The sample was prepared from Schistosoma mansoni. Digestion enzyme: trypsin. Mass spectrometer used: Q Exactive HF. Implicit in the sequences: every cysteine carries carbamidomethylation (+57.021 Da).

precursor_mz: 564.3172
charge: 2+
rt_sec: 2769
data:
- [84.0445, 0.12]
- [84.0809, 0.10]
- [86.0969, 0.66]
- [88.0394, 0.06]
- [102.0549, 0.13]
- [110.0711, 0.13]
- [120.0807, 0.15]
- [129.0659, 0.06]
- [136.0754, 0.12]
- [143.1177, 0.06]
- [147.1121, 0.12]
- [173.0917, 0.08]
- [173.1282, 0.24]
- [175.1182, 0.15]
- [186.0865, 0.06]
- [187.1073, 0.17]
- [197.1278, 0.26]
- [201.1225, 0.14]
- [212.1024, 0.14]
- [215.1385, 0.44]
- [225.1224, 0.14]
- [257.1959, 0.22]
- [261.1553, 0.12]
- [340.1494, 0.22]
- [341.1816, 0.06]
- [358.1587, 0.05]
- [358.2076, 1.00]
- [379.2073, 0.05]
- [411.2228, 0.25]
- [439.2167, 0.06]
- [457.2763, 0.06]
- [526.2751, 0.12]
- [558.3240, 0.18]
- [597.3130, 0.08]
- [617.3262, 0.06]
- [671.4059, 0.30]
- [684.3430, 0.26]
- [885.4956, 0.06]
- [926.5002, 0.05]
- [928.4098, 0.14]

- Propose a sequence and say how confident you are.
  EIDVITVPNK (prob. 0.99)

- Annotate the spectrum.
  84.0445 is E-H2O immonium | 84.0809 is K-NH3 immonium | 86.0969 is L/I immonium | 88.0394 is D immonium | 102.0549 is a1 | 147.1121 is y1 | 173.1282 is TV-CO internal | 197.1278 is VP internal | 201.1225 is TV internal | 212.1024 is PN internal | 215.1385 is a2 | 225.1224 is b2-H2O | 261.1553 is y2 | 340.1494 is b3-H2O | 341.1816 is y3-NH3 | 358.1587 is b3 | 358.2076 is y3 | 439.2167 is b4-H2O | 457.2763 is y4 | 558.3240 is y5 | 671.4059 is y6 | 885.4956 is y8
Apparently also in the isolation window: EADESAFGFR [z=2] - 175.1182 is y1 | 379.2073 is y3 | 526.2751 is y4 | 597.3130 is y5 | 684.3430 is y6 | 928.4098 is y8